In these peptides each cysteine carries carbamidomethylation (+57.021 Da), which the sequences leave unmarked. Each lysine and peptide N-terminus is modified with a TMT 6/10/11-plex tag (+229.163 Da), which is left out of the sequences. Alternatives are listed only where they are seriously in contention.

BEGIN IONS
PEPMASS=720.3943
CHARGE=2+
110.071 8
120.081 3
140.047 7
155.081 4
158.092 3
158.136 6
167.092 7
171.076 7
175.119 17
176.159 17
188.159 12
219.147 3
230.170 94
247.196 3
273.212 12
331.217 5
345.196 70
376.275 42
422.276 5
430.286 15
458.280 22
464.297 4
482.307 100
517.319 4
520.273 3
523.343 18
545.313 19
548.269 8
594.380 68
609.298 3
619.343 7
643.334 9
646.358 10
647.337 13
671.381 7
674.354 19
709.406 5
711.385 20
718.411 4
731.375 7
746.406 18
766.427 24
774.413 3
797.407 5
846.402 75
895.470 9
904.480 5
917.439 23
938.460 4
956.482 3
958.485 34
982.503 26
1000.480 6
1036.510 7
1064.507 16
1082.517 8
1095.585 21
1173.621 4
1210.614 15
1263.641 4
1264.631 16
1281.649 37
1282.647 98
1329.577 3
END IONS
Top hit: DLSEGDAFK
Confidence in the match: 99%
Calculated monoisotopic mass: 1438.7710 Da
Error: +2.1 ppm
Share of listed intensity explained: 53%
Bond coverage: 8 of 8
Interpreted peaks:
* 230.170 = whole tag
* 846.402 = b6
* 345.196 = b1
* 594.380 = y3
* 376.275 = y1
* 982.503 = y7
* 766.427 = y5
* 917.439 = b7
* 458.280 = b2
* 1095.585 = y8
* 711.385 = precursor-H2O(2+)
* 674.354 = b4
* 545.313 = b3
* 523.343 = y2
* 1064.507 = b8
* 430.286 = a2
* 646.358 = a4
* 895.470 = y6
* 1036.510 = a8
* 731.375 = b5
* 709.406 = y4
* 517.319 = a3
* 120.081 = F immonium

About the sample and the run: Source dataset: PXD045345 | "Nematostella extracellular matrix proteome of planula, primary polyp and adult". Sample source (organism): Nematostella vectensis. The digest was prepared with trypsin. The instrument in this experiment was Q Exactive.